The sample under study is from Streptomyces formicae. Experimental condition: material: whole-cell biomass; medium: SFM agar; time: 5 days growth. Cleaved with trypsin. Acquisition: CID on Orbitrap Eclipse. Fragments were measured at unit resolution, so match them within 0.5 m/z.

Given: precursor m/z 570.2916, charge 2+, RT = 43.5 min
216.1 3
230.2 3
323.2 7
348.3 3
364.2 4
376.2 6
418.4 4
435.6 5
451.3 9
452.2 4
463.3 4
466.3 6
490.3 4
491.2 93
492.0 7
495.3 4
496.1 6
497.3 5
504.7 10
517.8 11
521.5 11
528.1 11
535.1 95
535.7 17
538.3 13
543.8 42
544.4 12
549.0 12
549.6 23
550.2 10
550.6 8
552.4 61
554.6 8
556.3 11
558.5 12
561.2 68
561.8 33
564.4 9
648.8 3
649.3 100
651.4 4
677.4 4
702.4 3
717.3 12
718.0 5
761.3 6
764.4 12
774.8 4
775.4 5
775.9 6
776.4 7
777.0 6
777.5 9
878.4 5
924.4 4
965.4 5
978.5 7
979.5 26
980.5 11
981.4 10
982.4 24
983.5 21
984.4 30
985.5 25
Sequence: [+304.2071]-ADWSNSR [99%]
Matched intensity: 29%
Bond coverage: 4 of 6
Protein: Mycothiol-dependent maleylpyruvate isomerase metal-binding domain-containing protein (KY5_3651c, A0A291QAF0)
Location: 85-91
Measured neutral mass: 1138.569 Da
Order not shown by the fragments: A1-D2, S4-N5
Annotated peaks: a1 (348.3), b2 (491.2), b2 iso1 (492.0), parent-H2O^2 (561.2), y5 (649.3), b3 (677.4), y6 or b4 (764.4), b5 (878.4), b6 (965.4)